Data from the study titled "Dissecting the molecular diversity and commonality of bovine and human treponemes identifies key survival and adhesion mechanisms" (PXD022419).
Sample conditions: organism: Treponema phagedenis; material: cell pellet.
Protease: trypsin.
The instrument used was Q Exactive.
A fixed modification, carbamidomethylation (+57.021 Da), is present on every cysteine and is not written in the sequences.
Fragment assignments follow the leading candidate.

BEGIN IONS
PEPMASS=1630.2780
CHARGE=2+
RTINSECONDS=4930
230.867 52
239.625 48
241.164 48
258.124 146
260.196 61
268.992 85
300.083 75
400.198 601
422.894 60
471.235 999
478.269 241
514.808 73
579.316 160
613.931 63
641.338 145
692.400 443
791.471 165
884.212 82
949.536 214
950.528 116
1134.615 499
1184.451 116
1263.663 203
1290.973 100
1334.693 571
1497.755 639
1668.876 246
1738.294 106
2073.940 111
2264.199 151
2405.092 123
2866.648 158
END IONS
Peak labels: 471.235 = b_4+ | 1497.755 = y_14+ | 400.198 = b_3+ | 1334.693 = y_13+ | 1134.615 = y_11+ | 692.400 = y_6+ | 478.269 = y_4+ | 949.536 = y_9+ | 1263.663 = y_12+ | 791.471 = y_7+ | 579.316 = y_5+ | 258.124 = WA internal | 641.338 = b_6+ | 2405.092 = y_22+ | 260.196 = y_2+
Match: NVWAIGVDSDQYEDGIYAEGQSAVLTSMIK - 0.90
Formula: C143H219N35O50S
Precursor mass error: +0.7 ppm
Bonds covered: 14 of 29
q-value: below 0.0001